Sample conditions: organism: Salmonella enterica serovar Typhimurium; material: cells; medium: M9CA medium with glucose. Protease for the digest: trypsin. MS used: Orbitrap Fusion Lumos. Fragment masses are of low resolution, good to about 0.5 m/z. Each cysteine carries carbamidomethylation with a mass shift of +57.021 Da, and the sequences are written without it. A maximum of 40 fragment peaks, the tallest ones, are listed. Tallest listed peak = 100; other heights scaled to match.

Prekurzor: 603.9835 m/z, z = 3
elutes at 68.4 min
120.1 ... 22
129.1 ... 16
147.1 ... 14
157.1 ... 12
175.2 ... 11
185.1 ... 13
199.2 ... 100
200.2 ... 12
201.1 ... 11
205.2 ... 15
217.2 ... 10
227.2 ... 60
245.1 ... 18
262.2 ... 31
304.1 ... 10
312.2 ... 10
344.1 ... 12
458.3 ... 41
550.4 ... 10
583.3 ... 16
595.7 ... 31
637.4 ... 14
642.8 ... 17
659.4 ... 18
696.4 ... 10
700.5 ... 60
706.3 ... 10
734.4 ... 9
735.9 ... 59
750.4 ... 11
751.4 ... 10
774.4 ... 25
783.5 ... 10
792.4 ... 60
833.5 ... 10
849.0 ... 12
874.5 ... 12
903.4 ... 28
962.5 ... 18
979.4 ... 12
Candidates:
  LLLANGEHEVEFPVDK, probability 0.99
Mods: none
Share of listed intensity explained: 64%
Cleavages seen: 11 of 15
Neutral mass: 1808.929 Da
Residues the ladder does not order: N5-E7, E11-F12, P13-V14
Annotated peaks:
* 147.1 = y1
* 262.2 = y2
* 458.3 = y4
* 734.4 = y6
* 833.5 = y7
* 962.5 = y8
* 550.4 = y9^2
* 700.5 = y12^2
* 735.9 = y13^2
* 792.4 = y14^2
* 849.0 = y15^2
* 227.2 = b2
* 129.1 = y1-H2O
* 245.1 = y2-NH3
* 783.5 = y14-H2O^2
* 199.2 = a2
* 312.2 = a3
* 120.1 = imm(F)